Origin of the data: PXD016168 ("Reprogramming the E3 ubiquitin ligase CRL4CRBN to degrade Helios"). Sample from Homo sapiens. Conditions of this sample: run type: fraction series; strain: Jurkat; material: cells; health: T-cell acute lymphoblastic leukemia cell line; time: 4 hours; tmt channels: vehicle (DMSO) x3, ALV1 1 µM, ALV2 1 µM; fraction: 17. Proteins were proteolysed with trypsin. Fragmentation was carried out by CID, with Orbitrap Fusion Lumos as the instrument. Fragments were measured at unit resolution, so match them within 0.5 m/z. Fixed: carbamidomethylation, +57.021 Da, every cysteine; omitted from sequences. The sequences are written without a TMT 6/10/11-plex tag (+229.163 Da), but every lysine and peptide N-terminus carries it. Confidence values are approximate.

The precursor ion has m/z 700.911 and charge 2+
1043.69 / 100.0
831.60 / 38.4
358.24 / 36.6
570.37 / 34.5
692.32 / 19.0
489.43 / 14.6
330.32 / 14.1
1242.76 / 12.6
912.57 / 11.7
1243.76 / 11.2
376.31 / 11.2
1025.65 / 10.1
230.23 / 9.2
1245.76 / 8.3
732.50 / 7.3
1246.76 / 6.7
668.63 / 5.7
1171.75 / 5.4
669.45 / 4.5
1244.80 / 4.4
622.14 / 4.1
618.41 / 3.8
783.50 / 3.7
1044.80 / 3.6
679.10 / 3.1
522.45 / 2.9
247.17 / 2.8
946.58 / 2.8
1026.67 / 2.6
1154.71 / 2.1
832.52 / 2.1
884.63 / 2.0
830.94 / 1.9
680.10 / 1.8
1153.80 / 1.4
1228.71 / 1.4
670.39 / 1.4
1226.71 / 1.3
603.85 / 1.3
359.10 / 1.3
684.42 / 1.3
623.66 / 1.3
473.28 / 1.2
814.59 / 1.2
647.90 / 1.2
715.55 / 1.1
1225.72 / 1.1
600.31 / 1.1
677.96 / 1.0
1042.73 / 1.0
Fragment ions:
* 376.31 = y1 +K
* 489.43 = y2 +L
* 618.41 = y3 +E
* 732.50 = y4 +N
* 831.60 = y5 +V
* 946.58 = y6 +D
* 1043.69 = y7 +P
* 522.45 = y7^2
* 358.24 = b1 +Q
* 570.37 = b3 +PD
* 669.45 = b4 +V
* 783.50 = b5 +N
* 912.57 = b6 +E
* 1025.65 = b7 +L
* 330.32 = a1
* 359.10 = b1 isotope
* 670.39 = b4 isotope
* 832.52 = y5 isotope
* 1044.80 = y7 isotope
Top hit: QPDVNELK, probability 0.99
PTMs: only the fixed ones
Chemical formula: C56[13C]8H107N13[15N]2O19
Explained intensity: 72%
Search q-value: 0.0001
Source protein: E3 ubiquitin-protein ligase HERC2 (HERC2, O95714)
Species: Homo sapiens
Neutral mass: 1399.807 Da